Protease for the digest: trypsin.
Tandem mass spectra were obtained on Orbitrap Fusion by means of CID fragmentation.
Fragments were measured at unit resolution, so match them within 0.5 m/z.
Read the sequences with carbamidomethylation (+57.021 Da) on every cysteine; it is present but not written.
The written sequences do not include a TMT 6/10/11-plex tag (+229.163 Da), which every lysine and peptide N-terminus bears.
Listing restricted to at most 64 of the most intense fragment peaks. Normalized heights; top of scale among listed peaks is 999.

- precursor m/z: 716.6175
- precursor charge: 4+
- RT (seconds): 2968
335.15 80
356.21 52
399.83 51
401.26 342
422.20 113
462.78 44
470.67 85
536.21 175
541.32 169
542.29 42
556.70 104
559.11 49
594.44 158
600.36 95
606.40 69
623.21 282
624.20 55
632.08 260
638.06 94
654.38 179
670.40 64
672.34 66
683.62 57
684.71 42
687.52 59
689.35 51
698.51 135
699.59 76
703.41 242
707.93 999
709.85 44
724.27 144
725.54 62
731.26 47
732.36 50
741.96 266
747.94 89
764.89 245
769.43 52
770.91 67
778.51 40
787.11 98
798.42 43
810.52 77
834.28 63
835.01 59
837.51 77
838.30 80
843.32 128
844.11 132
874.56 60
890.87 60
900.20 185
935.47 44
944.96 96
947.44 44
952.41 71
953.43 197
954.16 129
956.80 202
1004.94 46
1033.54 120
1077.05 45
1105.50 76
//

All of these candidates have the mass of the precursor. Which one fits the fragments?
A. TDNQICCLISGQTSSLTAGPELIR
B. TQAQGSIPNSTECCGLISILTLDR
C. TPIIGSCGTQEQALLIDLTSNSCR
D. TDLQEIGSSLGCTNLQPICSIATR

C, TPIIGSCGTQEQALLIDLTSNSCR. b and y ions that find a matching peak: 4 for A, 0 for B, 16 for C and 2 for D.

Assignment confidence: 99%
Peak identities: y_2 at 335.15, y_3 at 422.20, y_4 at 536.21, y_5 at 623.21, y_6 at 724.27, y_8 at 952.41, y_14 2+ at 810.52, y_15 2+ at 874.56, y_17 2+ at 953.43, y_18 2+ at 1033.54, y_19 2+ at 1077.05, y_20 2+ at 1105.50, b_3 at 541.32, b_4 at 654.38, b_6 at 798.42, b_13 2+ at 787.11, b_14 2+ at 843.32, b_15 2+ at 900.20, b_16 2+ at 956.80, b_16-H2O 2+ at 947.44, b_3 isotope at 542.29, y_5 isotope at 624.20